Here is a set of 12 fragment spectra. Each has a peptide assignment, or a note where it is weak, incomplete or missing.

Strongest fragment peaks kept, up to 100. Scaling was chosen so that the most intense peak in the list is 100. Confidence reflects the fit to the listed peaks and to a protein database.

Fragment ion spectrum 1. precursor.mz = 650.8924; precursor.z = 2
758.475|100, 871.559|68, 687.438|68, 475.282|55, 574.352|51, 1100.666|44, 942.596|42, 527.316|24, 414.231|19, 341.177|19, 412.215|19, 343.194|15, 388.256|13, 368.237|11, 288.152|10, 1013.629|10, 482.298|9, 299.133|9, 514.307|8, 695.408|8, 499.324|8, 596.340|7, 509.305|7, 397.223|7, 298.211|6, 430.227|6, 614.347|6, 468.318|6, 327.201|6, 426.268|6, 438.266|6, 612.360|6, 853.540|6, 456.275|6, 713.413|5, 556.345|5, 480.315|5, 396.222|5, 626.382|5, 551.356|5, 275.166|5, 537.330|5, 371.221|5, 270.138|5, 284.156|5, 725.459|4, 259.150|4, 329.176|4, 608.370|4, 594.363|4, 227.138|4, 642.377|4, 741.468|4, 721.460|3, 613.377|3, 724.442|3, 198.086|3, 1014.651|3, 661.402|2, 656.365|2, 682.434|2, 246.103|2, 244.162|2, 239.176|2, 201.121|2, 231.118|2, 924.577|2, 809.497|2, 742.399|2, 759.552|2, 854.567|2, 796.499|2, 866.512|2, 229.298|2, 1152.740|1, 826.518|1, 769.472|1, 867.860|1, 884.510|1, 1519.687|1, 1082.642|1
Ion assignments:
275.166	y3 +GAK
388.256	y4 +L
475.282	y5 +S
574.352	y6 +V
687.438	y7 +L
758.475	y8 +A
871.559	y9 +L
942.596	y10 +A
1013.629	y11 +A
1100.666	y12 +S
201.121	b2 +SI
288.152	b3 +S
430.227	b5 +AA
614.347	b7 +LA
371.221	y4-NH3
556.345	y6-H2O
853.540	y9-H2O
924.577	y10-H2O
1082.642	y12-H2O
270.138	b3-H2O
341.177	b4-H2O
412.215	b5-H2O
596.340	b7-H2O
642.377	p-NH3^2
298.211	internal-LAL
327.201	internal-AALA
343.194	internal-ISAA
Likeliest peptide: SISAALALVSLGAK [0.85]; else SISAALAIVSLGAK [0.15]
The I/L forms fit the peaks equally well.
Elemental formula: C58H105N15O18; Intensity explained: 70%; Observed mass: 1299.770 Da

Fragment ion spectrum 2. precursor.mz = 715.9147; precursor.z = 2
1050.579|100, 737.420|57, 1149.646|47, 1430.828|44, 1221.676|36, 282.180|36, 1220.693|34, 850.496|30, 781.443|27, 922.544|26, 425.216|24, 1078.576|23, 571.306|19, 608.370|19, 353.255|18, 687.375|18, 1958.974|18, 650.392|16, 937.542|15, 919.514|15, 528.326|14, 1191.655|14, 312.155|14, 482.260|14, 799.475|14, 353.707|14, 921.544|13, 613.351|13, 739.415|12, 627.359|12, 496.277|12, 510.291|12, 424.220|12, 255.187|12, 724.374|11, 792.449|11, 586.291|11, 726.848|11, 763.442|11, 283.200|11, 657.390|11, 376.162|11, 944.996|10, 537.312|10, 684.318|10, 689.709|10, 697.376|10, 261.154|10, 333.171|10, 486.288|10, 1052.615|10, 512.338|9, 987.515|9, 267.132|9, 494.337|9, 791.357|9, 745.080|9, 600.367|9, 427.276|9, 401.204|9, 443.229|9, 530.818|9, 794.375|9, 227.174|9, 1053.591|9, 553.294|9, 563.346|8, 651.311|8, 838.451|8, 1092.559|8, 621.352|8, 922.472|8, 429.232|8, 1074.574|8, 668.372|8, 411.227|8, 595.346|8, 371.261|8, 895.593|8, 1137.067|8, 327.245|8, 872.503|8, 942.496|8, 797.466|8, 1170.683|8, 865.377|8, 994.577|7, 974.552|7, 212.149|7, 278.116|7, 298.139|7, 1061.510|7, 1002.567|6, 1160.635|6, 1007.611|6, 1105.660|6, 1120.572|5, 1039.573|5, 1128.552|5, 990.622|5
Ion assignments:
261.154	y2 +NK
424.220	y3 +Y
537.312	y4 +I
650.392	y5 +L
737.420	y6 +S
850.496	y7 +L
921.544	y8 +A
1050.579	y9 +E
1149.646	y10 +V
1220.693	y11 +A
282.180	b3 +PIA
510.291	b5 +VE
781.443	b8 +ALS
1007.611	b10 +LI
1170.683	b11 +Y
763.442	b8-H2O
1430.828	p
401.204	internal-EALS
Likeliest peptide: PIAVEALSLIYNK [0.99]
Elemental formula: C67H111N15O19; Intensity explained: 35%; Source protein: Maltose/maltodextrin-binding periplasmic protein (malE, P0AEX9); Taxon: Escherichia coli; Observed mass: 1429.815 Da

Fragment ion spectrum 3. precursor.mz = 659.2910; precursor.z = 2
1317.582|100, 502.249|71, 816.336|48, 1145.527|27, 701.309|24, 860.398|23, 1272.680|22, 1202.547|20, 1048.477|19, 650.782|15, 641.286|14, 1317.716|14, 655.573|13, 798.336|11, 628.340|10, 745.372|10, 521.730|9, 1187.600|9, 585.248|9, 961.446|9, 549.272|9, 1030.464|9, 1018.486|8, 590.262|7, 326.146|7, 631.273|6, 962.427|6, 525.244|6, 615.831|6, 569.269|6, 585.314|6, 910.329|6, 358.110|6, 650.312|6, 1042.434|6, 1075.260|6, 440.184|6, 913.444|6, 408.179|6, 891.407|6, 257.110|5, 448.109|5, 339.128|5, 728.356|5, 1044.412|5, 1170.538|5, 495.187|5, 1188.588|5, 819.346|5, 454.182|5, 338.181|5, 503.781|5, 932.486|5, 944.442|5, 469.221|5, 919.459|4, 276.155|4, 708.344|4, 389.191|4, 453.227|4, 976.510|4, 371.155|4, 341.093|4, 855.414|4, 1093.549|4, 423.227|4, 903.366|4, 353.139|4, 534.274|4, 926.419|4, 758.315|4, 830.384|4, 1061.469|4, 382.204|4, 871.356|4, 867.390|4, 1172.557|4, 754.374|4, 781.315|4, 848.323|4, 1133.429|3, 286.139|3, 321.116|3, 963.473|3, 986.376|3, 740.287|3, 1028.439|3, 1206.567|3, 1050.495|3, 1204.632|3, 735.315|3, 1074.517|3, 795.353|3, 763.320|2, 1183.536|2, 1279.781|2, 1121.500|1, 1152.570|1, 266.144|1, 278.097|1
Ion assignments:
276.155	y2 +EK
502.249	y4 +PE
745.372	y6 +KD
860.398	y7 +D
961.446	y8 +T
1048.477	y9 +S
1145.527	y10 +P
1202.547	y11 +G
701.309	b7
816.336	b8 +D
1042.434	b10 +PE
1030.464	y9-H2O
339.128	b4-H2O
650.782	p-NH3^2
1317.582	p
286.139	internal-PST
Likeliest peptide: DGPSTDKDPEEK [0.99]
Elemental formula: C53H84N14O25; Intensity explained: 48%; Source protein: Transcription elongation factor A protein 1 (Tcea1, P10711); Taxon: Mus musculus; Observed mass: 1316.567 Da

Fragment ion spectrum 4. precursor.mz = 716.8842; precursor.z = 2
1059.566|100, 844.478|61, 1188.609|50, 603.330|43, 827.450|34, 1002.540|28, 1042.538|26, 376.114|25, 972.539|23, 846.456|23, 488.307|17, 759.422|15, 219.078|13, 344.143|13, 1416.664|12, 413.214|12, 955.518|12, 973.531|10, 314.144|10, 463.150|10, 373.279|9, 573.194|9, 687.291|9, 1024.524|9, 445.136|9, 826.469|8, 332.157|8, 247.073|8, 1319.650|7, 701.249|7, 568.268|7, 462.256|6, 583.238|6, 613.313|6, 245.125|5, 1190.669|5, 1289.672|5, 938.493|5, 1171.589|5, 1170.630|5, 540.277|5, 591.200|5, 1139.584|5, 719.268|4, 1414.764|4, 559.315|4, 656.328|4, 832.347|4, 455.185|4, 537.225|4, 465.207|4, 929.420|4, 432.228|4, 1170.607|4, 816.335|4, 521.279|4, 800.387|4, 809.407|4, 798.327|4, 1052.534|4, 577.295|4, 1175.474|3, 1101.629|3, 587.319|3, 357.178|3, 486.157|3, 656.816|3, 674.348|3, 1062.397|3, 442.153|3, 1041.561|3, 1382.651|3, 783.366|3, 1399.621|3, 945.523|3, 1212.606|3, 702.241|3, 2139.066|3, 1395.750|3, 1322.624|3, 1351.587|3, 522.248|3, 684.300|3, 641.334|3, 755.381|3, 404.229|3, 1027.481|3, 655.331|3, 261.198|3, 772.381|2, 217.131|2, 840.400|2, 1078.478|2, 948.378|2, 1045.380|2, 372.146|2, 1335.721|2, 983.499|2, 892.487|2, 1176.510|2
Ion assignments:
462.256	y4
759.422	y7 +PSL
846.456	y8 +S
945.523	y9 +V
1002.540	y10 +G
1101.629	y11 +V
1335.721	y13 +FS
245.125	b2 +PF
332.157	b3 +S
587.319	b6 +VGV
674.348	b7 +S
1170.630	y12-H2O
413.214	b4-H2O
656.328	b7-H2O
217.131	a2
Likeliest peptide: PFSVGVSPSLDLSK [0.90]
Elemental formula: C65H105N15O21; Intensity explained: 14%; Source protein: Filamin-A (Flna, Q8BTM8); Taxon: Mus musculus; Observed mass: 1431.754 Da

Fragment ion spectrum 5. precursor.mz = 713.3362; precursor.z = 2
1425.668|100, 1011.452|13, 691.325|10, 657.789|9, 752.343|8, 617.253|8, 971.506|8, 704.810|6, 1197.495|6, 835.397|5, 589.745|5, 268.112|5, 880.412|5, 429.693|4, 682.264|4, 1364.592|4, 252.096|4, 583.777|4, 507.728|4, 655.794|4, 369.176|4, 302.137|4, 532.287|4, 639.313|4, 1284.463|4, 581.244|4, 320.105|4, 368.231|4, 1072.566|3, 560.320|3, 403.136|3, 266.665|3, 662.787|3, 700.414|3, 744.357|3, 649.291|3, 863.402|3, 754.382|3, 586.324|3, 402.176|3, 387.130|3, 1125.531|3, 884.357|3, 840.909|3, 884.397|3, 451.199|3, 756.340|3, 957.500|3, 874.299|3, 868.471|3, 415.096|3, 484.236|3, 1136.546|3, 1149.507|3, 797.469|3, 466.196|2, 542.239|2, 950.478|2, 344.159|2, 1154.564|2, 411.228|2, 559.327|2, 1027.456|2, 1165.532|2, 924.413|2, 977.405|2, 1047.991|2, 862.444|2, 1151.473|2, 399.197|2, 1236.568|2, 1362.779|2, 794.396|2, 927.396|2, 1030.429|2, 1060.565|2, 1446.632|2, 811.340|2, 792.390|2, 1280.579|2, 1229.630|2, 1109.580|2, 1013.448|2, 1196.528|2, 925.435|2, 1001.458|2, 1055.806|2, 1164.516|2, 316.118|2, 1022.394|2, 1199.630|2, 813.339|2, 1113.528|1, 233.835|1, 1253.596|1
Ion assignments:
399.197	y3 +HDK
811.340	y6 +D[Cation:Na]QF
924.413	y7 +L
1011.452	y8 +S
1253.596	y10 +EL
302.137	b3 +TAE
752.343	b7
880.412	b8 +Q
1027.456	b9 +F
1164.516	b10 +H
1236.568	y10-NH3
484.236	b5-H2O
704.810	p-NH3^2
1425.668	p
Likeliest peptide: TAELSLDQFHDK plus a sodium ion in place of a proton (+21.982 Da), site not determined [0.40]
Observed mass: 1424.658 Da

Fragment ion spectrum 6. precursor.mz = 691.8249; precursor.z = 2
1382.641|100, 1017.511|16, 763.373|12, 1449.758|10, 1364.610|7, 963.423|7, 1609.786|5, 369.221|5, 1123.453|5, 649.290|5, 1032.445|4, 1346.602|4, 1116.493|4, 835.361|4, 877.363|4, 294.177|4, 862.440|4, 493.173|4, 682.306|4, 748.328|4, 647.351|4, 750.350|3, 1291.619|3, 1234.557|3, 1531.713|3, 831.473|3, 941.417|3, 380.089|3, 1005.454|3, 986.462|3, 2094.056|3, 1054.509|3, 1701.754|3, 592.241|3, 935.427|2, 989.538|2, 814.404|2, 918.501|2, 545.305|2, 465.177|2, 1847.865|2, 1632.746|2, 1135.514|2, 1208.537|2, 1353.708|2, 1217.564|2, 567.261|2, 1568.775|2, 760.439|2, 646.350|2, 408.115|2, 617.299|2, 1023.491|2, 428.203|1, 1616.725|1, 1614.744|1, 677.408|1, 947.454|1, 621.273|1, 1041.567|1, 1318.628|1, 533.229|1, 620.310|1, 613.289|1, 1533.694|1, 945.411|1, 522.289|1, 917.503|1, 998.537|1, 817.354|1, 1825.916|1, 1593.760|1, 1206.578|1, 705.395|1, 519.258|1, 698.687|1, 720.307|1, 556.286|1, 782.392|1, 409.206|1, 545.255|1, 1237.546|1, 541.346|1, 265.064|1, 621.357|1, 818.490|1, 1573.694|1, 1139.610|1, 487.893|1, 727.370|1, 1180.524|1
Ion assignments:
763.373	y7
862.440	y8 +V
748.328	b7
835.361	b8 +S
963.423	b9 +Q
1123.453	b10 +C[Carbamidomethyl]
617.299	y5-H2O
817.354	b8-H2O
945.411	b9-H2O
935.427	a9
1382.641	p
Likeliest peptide: M[Oxidation]YD[Dehydrated]LVAGSQC[Carbamidomethyl]LK [0.40]
Observed mass: 1381.635 Da

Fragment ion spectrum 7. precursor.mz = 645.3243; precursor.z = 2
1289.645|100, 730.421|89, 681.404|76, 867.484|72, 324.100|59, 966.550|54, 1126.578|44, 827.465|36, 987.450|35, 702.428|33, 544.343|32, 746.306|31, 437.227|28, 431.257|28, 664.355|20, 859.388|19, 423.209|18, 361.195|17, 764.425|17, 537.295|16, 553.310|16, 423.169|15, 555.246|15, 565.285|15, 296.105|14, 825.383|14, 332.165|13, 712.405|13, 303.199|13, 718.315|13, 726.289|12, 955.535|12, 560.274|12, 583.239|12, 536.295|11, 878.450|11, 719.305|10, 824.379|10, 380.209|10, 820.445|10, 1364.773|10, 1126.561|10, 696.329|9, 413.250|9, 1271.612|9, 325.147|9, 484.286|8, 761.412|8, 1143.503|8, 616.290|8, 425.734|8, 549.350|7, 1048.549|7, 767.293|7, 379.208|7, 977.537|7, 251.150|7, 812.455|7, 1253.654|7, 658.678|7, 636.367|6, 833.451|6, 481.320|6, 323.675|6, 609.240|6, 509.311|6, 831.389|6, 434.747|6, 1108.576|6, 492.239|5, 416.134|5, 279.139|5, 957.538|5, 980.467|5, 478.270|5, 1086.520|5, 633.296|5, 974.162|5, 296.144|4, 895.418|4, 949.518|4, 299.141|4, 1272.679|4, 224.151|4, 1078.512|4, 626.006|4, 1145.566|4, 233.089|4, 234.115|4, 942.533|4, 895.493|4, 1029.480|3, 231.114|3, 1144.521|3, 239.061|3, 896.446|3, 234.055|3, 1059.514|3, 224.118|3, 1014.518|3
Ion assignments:
303.199	y3 +VGK
431.257	y4 +Q
544.343	y5 +I
681.404	y6 +H
867.484	y7 +W
966.550	y8 +V
1126.578	y9 +C[Carbamidomethyl]
324.100	b2 +YC[Carbamidomethyl]
423.169	b3 +V
609.240	b4 +W
746.306	b5 +H
859.388	b6 +I
987.450	b7 +Q
1086.520	b8 +V
413.250	y4-H2O
425.734	y7-NH3^2
949.518	y8-NH3
296.105	a2
718.315	a5
831.389	a6
1289.645	p
379.208	internal-HIQ
437.227	internal-WHI
536.295	internal-VWHI
565.285	internal-WHIQ
583.239	internal-C[Carbamidomethyl]VWH
Likeliest peptide: YC[Carbamidomethyl]VWHIQVGK [0.99]
Elemental formula: C60H88N16O14S; Intensity explained: 51%; Source protein: CUB and zona pellucida-like domain-containing protein 1 (Cuzd1, P70412); Taxon: Mus musculus; Observed mass: 1288.634 Da

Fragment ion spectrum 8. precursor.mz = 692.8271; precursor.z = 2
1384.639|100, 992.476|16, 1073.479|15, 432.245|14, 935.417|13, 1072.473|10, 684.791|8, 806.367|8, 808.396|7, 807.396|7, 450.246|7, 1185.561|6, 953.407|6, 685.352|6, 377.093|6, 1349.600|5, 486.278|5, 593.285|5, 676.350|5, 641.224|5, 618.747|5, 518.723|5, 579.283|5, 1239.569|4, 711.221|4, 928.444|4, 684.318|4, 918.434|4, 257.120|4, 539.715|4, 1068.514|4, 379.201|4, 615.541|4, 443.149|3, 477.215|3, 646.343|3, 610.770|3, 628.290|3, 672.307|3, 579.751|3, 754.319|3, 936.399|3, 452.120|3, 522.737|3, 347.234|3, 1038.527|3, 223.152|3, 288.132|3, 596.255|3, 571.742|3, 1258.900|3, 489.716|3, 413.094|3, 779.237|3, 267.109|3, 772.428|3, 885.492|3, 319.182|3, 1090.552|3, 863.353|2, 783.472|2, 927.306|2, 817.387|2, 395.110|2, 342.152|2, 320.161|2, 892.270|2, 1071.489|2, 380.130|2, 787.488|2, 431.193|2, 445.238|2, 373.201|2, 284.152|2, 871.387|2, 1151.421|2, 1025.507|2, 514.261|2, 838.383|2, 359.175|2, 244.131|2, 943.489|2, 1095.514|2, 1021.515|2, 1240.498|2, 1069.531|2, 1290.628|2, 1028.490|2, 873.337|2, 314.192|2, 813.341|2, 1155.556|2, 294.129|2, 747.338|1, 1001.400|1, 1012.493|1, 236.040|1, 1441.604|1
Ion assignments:
432.245	y4
806.367	y7 +MQD
935.417	y8 +E
1072.473	y9 +H
1185.561	y10 +I
593.285	y10^2
450.246	b4
579.283	b5 +E
838.383	b7 +MQ
953.407	b8 +D
477.215	b8^2
244.131	y2-H2O
936.399	b8-NH3
610.770	b11-H2O^2
684.318	p-NH3^2
Likeliest peptide: AQIHEMQDLGDK [0.99]
Elemental formula: C57H93N17O21S; Intensity explained: 20%; Source protein: Lon protease homolog, mitochondrial (Lonp1, Q8CGK3); Taxon: Mus musculus; Observed mass: 1383.640 Da

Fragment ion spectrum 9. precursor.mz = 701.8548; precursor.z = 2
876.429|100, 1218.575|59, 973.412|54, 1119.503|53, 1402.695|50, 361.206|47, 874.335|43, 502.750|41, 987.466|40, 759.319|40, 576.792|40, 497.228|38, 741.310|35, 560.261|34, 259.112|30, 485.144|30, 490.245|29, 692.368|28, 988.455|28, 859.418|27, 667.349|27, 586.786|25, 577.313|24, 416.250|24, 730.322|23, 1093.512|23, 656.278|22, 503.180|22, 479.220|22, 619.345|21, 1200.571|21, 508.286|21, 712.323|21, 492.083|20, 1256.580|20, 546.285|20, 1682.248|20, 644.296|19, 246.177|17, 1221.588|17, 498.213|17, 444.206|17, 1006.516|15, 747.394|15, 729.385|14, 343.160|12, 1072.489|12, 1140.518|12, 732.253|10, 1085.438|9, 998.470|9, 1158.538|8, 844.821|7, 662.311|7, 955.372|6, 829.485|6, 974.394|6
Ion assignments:
246.177	y2 +VK
361.206	y3 +D
490.245	y4 +E
747.394	y6 +EK
876.429	y7 +E
502.750	y8^2 +Q
1119.503	y9 +D
560.261	y9^2
1218.575	y10 +V
1256.580	b11
729.385	y6-H2O
859.418	y7-NH3
987.466	y8-NH3
1200.571	y10-H2O
1140.518	b10-NH3
1402.695	p
343.160	internal-VDQ
Likeliest peptide: ALVDQEEKEDVK [0.99]
Elemental formula: C59H99N15O24; Intensity explained: 41%; Source protein: ATP synthase peripheral stalk subunit d, mitochondrial (Atp5pd, Q9DCX2); Taxon: Mus musculus; Observed mass: 1401.695 Da

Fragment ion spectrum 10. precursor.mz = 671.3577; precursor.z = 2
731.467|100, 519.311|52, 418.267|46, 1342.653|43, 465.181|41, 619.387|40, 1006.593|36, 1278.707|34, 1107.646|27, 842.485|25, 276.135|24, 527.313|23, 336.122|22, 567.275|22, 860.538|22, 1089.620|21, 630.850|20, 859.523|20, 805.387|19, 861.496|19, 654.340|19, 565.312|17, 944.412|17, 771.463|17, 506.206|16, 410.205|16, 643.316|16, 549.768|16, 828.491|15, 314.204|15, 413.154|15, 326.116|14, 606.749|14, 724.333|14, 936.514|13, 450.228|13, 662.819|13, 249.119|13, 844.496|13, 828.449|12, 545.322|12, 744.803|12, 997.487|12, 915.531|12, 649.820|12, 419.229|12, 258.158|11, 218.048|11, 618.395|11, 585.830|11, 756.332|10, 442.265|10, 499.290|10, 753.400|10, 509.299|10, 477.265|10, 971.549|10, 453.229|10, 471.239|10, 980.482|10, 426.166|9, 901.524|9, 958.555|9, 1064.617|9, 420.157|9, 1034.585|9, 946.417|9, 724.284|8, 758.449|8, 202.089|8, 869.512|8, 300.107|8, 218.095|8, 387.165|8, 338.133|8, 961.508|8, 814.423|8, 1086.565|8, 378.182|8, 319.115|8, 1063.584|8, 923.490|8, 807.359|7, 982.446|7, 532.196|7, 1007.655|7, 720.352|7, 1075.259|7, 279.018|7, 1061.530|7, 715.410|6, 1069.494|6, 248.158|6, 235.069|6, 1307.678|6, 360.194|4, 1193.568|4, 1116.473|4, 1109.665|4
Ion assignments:
248.158	y2 +TK
418.267	y4 +GL
519.311	y5 +T
731.467	y7 +IV
859.523	y8 +Q
1006.593	y9 +F
1107.646	y10 +T
336.122	b3 +SM[Oxidation]T
724.333	b6 +FQI
1089.620	y10-H2O
545.322	y10-H2O^2
465.181	b4-H2O
805.387	b7-H2O
442.265	internal-QIVT
Likeliest peptide: SM[Oxidation]TFQIVTGLTK [0.99]
Elemental formula: C59H100N14O19S; Intensity explained: 29%; Source protein: CUB and zona pellucida-like domain-containing protein 1 (Cuzd1, P70412); Taxon: Mus musculus; Observed mass: 1340.701 Da

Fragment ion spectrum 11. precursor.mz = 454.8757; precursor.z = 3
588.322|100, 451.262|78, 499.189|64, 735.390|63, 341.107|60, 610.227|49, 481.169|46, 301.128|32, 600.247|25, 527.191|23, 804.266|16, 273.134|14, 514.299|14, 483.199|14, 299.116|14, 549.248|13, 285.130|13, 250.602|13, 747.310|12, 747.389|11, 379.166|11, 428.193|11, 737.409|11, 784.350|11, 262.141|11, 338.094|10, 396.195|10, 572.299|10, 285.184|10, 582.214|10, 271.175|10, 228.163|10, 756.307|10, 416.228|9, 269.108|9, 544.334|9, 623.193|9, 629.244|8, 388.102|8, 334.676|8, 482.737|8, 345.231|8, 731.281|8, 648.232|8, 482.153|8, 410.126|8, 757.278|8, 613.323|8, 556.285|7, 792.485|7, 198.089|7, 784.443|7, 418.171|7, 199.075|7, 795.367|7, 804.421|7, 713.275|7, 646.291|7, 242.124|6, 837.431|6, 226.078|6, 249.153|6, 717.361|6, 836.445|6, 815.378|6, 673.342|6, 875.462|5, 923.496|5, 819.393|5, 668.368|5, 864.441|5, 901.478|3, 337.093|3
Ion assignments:
451.262	y3 +YLR
588.322	y4 +H
735.390	y5 +F
836.445	y6 +T
341.107	b3 +QDD[Dehydrated]
527.191	b4 +W
271.175	y2-NH3
226.078	b2-H2O
610.227	b5-H2O
499.189	a4
Likeliest peptide: QDD[Dehydrated]WTFHYLR [0.35]; else QD[Dehydrated]DWTFHYLR [0.30]; else QDDWT[Dehydrated]FHYLR [0.25]
Positional isomers that this scan does not fully resolve.
Source protein: NADH dehydrogenase [ubiquinone] 1 alpha subcomplex subunit 10, mitochondrial (Ndufa10, Q99LC3); Taxon: Mus musculus; Observed mass: 1361.605 Da

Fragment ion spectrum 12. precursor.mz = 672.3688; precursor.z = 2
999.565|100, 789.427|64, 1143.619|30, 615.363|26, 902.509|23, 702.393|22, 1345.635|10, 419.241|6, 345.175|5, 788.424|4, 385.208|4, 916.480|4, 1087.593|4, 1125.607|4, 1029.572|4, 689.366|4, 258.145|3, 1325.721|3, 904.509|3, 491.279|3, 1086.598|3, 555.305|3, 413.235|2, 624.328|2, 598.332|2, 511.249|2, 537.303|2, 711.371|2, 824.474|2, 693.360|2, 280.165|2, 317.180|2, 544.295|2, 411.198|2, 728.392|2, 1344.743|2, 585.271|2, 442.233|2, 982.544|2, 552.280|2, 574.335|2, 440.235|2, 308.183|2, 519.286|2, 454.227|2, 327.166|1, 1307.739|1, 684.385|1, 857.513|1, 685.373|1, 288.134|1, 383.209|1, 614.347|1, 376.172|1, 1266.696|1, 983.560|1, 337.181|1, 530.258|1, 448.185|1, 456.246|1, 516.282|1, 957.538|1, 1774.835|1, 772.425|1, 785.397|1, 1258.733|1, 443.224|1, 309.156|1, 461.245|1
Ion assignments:
419.241	y3 +FPR
615.363	y5 +PV
702.393	y6 +S
789.427	y7 +S
902.509	y8 +L
999.565	y9 +P
1086.598	y10 +S
1143.619	y11 +G
258.145	b3 +SLG
345.175	b4 +S
442.233	b5 +P
598.332	y5-NH3
684.385	y6-H2O
685.373	y6-NH3
982.544	y9-NH3
491.279	y9-H2O^2
1125.607	y11-H2O
327.166	b4-H2O
537.303	b6-H2O
711.371	b8-H2O
385.208	internal-SPLS
1087.593	y10 isotope
Likeliest peptide: SLGSPLSSPVFPR [0.99]
Elemental formula: C61H98N16O18; Intensity explained: 77%; Source protein: Desmin (Des, P31001); Taxon: Mus musculus; Observed mass: 1342.723 Da

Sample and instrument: Species sampled: Mus musculus. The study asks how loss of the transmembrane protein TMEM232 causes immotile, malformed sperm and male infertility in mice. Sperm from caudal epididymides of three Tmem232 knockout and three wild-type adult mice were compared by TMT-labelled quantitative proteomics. The proteins were cleaved with trypsin. Analysis was carried out on timsTOF Pro. Charge deconvolution was applied to those fragments whose charge was readable.